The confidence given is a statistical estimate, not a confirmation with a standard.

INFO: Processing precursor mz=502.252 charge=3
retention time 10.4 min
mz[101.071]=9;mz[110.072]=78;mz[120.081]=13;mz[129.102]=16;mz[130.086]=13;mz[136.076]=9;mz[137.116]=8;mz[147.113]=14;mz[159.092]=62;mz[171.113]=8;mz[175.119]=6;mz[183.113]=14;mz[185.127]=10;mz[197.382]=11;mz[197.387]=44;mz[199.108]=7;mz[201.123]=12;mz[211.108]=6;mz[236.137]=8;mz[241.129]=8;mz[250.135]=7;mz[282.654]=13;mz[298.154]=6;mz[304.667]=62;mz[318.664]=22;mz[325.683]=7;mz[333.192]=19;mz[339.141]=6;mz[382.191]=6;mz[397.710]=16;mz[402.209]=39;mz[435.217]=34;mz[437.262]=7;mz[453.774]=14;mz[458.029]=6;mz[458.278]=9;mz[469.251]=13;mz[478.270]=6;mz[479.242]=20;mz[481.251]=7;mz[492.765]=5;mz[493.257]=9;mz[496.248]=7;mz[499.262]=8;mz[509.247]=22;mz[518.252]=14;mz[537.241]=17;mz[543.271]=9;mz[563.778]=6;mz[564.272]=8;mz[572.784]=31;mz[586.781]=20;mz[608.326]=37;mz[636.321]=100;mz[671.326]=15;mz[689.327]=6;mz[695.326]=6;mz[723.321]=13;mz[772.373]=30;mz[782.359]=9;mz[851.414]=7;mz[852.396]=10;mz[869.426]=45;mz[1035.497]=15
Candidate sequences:
- TRGSPHPTSNHWK - 99%
Calculated mass: 1503.7331 Da; Bonds covered: 8 of 12; Source protein: Ubiquitin carboxyl-terminal hydrolase 30 (USP30, Q70CQ3); Location: 207-219; Taxon: Homo sapiens; Measured neutral mass: 1503.734 Da
Annotation: 147.113 (y1), 333.192 (y2), 671.326 (y5), 772.373 (y6), 869.426 (y7), 435.217 (y7^2+), 402.209 (b4), 499.262 (b5), 250.135 (b5^2+), 636.321 (b6), 318.664 (b6^2+), 1035.497 (b10), 518.252 (b10^2+), 586.781 (b11^2+), 129.102 (y1-H2O), 130.086 (y1-NH3), 851.414 (y7-H2O), 852.396 (y7-NH3), 543.271 (y9-H2O^2+), 241.129 (b2-NH3), 298.154 (b3-NH3), 481.251 (b5-H2O), 509.247 (b10-H2O^2+), 608.326 (a6), 496.248 (precursor-H2O^3+), 171.113 (int PT-CO), 199.108 (int PT), 339.141 (int SNH), 537.241 (int PTSNH), 723.321 (int PTSNHW), 110.072 (imm. H), 159.092 (imm. W)

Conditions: The sample was taken from Homo sapiens. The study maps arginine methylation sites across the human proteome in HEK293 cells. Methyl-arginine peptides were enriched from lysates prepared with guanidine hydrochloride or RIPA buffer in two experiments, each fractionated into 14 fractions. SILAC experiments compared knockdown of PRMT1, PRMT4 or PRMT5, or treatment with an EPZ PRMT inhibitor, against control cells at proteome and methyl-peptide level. The sample: strain: HEK293; material: cells; method: SILAC labelling; fraction: 02. Protease for the digest: trypsin. Ions fragmented via HCD.